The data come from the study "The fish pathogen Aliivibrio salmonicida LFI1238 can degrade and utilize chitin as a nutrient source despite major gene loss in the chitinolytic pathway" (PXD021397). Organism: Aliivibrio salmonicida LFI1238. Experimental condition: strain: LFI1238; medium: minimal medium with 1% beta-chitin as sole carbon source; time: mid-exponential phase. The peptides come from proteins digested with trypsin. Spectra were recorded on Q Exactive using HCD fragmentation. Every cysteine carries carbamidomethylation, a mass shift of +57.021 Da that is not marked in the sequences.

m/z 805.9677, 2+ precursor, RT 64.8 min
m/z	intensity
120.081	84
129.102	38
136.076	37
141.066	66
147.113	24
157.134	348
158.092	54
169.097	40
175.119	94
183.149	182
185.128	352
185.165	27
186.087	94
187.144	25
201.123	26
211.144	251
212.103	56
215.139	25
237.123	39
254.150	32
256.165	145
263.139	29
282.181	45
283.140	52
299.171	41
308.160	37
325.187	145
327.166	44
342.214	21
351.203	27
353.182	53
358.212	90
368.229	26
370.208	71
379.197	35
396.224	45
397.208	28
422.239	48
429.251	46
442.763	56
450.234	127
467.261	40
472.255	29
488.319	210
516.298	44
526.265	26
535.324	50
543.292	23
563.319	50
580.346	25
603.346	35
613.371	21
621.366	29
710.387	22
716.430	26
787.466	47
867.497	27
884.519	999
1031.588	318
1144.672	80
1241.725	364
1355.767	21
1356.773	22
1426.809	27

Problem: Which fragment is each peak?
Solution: y1 +R = 175.119 | y4 +SLL = 488.319 | y5 +D = 603.346 | y6 +L = 716.430 | y7 +A = 787.466 | y8 +P = 884.519 | y8++ = 442.763 | y9 +F = 1031.588 | y9++ = 516.298 | y10 +L = 1144.672 | y11 +P = 1241.725 | y11++ = 621.366 | y12 +N = 1355.767 | y13 +A = 1426.809 | b2 +AI = 185.128 | b3 +A = 256.165 | b4 +N = 370.208 | b5 +P = 467.261 | b6 +L = 580.346 | y1-NH3 = 158.092 | y8-NH3 = 867.497 | b4-NH3 = 353.182 | b5-NH3 = 450.234 | b6-NH3 = 563.319 | b7-NH3 = 710.387 | a2 = 157.134 | a4 = 342.214 | internal PA = 169.097 | internal PL-CO = 183.149 | internal AN = 186.087 | internal SL = 201.123 | internal PL = 211.144 | internal NP = 212.103 | internal PAL = 282.181 | internal ANP = 283.140 | internal IAN = 299.171 | internal NPL = 325.187 | internal PLF = 358.212 | internal IANP = 396.224 | internal PALD = 397.208 | internal LFPA = 429.251 | internal NPLF = 472.255 | imm. F = 120.081 | y12 iso1 = 1356.773

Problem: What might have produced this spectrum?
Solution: AIANPLFPALDSLLR
Estimated confidence: very strong, 99%

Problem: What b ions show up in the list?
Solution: b2, b3, b4, b5 and b6.

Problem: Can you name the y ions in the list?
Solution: y1, y4, y5, y6, y7, y8, y9, y10, y11, y12 and y13.

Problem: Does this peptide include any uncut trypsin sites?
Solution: The peptide contains none.